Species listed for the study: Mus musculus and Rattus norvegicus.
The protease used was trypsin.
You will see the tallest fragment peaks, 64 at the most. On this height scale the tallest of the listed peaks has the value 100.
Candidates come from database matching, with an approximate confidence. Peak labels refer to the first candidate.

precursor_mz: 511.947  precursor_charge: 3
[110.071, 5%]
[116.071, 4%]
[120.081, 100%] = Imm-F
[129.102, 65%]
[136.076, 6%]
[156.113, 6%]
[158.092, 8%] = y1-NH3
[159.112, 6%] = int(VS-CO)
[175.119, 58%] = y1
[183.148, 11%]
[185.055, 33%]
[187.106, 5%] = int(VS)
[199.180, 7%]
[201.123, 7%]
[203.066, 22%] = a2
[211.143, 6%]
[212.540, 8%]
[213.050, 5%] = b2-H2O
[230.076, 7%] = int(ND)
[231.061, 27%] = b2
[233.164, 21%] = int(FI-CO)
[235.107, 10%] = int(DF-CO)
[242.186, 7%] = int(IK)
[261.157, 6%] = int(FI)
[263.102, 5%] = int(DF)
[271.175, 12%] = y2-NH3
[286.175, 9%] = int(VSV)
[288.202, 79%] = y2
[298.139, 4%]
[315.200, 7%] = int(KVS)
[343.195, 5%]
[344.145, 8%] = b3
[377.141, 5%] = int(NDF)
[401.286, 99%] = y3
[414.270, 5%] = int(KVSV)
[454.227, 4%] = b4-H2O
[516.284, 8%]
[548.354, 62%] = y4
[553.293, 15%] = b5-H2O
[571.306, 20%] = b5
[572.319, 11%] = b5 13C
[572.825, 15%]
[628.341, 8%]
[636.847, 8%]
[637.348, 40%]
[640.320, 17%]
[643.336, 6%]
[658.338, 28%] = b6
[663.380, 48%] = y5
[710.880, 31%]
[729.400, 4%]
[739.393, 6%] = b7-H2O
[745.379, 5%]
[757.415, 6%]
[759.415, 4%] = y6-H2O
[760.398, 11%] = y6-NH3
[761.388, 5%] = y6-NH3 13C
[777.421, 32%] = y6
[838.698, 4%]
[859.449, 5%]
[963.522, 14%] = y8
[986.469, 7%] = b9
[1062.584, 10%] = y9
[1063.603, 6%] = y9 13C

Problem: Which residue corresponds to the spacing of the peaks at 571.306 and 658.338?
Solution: That is a gap of 87.032, so it matches serine (S) (residue mass 87.032).

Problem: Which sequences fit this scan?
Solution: DDIKVSVNDFIIR (very high, 99%)

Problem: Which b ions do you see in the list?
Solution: b2, b3, b5, b6 and b9.

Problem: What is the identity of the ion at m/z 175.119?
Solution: The peak at m/z 175.119 is assigned to y1, which represents the last residue (R), charge 1+.